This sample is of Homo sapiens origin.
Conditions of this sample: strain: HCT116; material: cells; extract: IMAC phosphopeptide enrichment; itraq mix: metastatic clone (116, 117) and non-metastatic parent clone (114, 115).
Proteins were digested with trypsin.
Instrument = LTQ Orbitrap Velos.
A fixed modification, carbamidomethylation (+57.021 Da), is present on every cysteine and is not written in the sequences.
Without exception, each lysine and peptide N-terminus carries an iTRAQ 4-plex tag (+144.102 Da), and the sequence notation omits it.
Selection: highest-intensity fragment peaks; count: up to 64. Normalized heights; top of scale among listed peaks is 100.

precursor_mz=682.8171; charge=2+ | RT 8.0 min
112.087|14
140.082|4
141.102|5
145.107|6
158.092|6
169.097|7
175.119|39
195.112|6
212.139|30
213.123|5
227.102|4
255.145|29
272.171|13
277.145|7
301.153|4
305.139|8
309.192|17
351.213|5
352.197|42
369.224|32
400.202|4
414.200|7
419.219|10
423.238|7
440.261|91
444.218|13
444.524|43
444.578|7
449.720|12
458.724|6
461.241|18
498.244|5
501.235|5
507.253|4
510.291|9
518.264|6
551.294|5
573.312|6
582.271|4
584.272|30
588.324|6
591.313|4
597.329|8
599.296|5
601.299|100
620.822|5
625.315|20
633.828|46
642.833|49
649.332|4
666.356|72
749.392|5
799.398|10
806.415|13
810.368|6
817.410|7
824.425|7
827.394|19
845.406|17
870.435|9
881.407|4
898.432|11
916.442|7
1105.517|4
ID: CRGT[Phospho]PEAPPR
Reliability: high, 99%
Mods: phosphorylation on T4
Formula: C50[13C]3H90N18[15N]O19PS
Monoisotopic mass: 1363.6190 Da
Precursor mass error: +0.5 ppm
Explained intensity: 65%
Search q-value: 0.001
Source protein: EH domain-binding protein 1-like protein 1 (EHBP1L1, Q8N3D4)
Location: 451-460
Precursor neutral mass: 1363.620 Da
Assignments: immonium R-NH3 at 112.087, int. AP-CO at 141.102, tag ion at 145.107, y1-NH3 at 158.092, int. AP at 169.097, y1 at 175.119, int. PP at 195.112, int. PE at 227.102, y2-NH3 at 255.145, y2 at 272.171, a1 at 277.145, b1 at 305.139, y3-H2O at 351.213, y3-NH3 at 352.197, y3 at 369.224, b6-H3PO4++ at 414.200, y4-NH3 at 423.238, y4 at 440.261, b2-NH3 at 444.218, b7-H3PO4++ at 449.720, b2 at 461.241, b8-H3PO4++ at 498.244, b3-NH3 at 501.235, b3 at 518.264, y5-H2O at 551.294, b4-H3PO4 at 601.299, precursor-H3PO4++ at 633.828, y6-NH3 at 649.332, y6 at 666.356, y7-H3PO4 at 749.392, y8-H3PO4 at 806.415, b6-H3PO4 at 827.394, b7-H3PO4 at 898.432